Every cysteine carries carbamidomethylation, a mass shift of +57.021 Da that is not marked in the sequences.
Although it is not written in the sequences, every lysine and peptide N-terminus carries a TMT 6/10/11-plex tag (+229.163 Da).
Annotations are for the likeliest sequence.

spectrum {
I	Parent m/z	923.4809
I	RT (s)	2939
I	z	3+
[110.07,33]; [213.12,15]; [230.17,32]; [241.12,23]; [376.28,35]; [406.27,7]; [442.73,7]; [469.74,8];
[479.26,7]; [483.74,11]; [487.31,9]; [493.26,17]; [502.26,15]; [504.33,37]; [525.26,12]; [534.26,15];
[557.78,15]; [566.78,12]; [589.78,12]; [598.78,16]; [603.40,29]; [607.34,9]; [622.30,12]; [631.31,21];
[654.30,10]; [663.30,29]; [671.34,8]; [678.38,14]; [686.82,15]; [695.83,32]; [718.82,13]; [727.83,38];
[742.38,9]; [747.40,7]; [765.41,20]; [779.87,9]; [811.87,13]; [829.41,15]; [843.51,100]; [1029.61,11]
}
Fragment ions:
110.07: imm H
213.12: PE[Methyl]-CO internal
230.17: intact tag
241.12: PE[Methyl] internal
376.28: y1
483.74: b6²⁺
487.31: y2-NH3
504.33: y2
525.26: b7-H2O²⁺
534.26: b7²⁺
589.78: b8-H2O²⁺
598.78: b8²⁺
603.40: y3
607.34: b3-CH4SO
654.30: b9-H2O²⁺
663.30: b9²⁺
671.34: b3
678.38: b4-CH4SO
718.82: b10-H2O²⁺
727.83: b10²⁺
742.38: b4
765.41: b5-CH4SO
811.87: b12-H2O²⁺
829.41: b5
843.51: y5
1029.61: y7
Matches: {"M[Oxidation]FFASHTEEEVSVSVPE[Methyl]VQK": "strong"}
Modified residues: oxidation on M1 and methylation on E17 | Monoisotopic mass: 2767.4144 Da | Precursor mass error: +2.3 ppm | Backbone bonds with an ion: 13 of 19 | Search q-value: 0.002 | Organism: Mus musculus | Neutral mass: 2767.421 Da

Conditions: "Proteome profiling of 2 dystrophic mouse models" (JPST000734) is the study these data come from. The biological material was derived from Mus musculus. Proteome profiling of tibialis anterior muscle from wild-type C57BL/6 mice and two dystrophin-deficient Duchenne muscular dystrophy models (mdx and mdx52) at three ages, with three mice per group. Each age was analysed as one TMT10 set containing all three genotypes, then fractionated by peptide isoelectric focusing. Experimental condition: strain: C57BL/6 background; material: tibialis anterior muscle; health: mixed: healthy and Duchenne muscular dystrophy models; multiplexed genotypes: wild type, mdx, mdx52 (3 mice each); fraction: IEF fraction 69. Enzyme: trypsin. The peptide ions were fragmented by HCD; the mass spectrometer was Q Exactive.